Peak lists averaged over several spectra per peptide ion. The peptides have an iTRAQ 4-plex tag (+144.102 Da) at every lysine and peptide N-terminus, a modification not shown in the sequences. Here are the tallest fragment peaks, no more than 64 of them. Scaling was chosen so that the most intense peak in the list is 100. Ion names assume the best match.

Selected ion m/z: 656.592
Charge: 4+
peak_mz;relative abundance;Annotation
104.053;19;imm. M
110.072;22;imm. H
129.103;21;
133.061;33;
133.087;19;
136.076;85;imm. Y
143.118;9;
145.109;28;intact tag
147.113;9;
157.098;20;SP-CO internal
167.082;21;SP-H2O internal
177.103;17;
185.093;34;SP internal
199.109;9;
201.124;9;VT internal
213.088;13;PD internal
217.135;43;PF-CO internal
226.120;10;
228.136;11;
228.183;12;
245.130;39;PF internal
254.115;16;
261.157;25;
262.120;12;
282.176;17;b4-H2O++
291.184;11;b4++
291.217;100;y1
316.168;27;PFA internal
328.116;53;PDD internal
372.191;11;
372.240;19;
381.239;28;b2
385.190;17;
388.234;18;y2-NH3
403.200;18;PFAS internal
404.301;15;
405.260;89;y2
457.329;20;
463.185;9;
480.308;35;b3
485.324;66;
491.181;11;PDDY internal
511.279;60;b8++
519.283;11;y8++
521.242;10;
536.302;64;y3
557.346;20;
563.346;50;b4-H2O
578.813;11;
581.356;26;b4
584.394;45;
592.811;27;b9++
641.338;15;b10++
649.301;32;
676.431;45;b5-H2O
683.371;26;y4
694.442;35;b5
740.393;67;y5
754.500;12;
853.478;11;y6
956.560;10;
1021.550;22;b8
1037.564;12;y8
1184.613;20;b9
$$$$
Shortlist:
1) VHVTLPDDYPFASPSIGFMNK (secure, 99%)
Elemental formula: C116[13C]6H183N27[15N]2O33S
Calculated monoisotopic mass: 2622.3396 Da
Intensity explained: 71%
Backbone bonds with an ion: 14 of 20
Stretches of unproven order: V1-H2, P6-D8, F11-S13, P14-S15

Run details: The sample analysed here came from Plasmodium falciparum. Ions fragmented via HCD.